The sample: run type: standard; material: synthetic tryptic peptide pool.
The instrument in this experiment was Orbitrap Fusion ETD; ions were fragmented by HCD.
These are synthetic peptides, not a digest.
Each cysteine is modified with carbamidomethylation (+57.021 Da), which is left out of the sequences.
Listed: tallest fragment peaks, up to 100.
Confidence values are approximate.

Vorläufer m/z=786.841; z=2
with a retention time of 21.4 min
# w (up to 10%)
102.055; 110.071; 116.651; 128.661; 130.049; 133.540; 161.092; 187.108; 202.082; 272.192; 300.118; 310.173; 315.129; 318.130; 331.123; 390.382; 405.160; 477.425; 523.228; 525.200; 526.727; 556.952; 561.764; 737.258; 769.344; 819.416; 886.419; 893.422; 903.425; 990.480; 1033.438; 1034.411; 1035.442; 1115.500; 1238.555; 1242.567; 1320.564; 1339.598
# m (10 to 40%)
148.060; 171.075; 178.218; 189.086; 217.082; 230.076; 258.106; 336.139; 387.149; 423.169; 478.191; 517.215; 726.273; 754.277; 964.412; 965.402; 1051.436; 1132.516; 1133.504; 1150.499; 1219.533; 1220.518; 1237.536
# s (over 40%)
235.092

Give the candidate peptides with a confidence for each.
NDTGNDHPISVSTSE
Match confidence: very strong
Other contenders: none found

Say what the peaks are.
| m/z | ion |
|---|---|
| 235.092 | y2 |
| 754.277 | b7 |
| 148.060 | y1 |
| 217.082 | y2-H2O |
| 230.076 | b2 |
| 1132.516 | b11-H2O |
| 964.412 | b9 |
| 189.086 | int. ST |
| 1150.499 | b11 |
| 336.139 | y3 |
| 1051.436 | b10 |
| 1237.536 | b12 |
| 965.402 | b9 iso1 |
| 1220.518 | b12-NH3 |
| 423.169 | y4 |
| 171.075 | int. ST-H2O |
| 726.273 | a7 |
| 1219.533 | b12-H2O |
| 1133.504 | b11-NH3 |
| 517.215 | b10-H2O²⁺ |
| 202.082 | a2 |
| 1033.438 | b10-H2O |
| 1034.411 | b10-NH3 |
| 331.123 | b3 |
| 737.258 | b7-NH3 |
| 405.160 | y4-H2O |
| 318.130 | y3-H2O |
| 1242.567 | y12 |
| 1238.555 | b12 iso1 |
| 1320.564 | b13-H2O |
| 110.071 | imm. H |
| 161.092 | int. ST-CO |
| 819.416 | y8 |
| 187.108 | int. SV |
| 102.055 | imm. E |
| 130.049 | y1-H2O |

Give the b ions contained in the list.
b2, b3, b7, b9, b10, b11 and b12.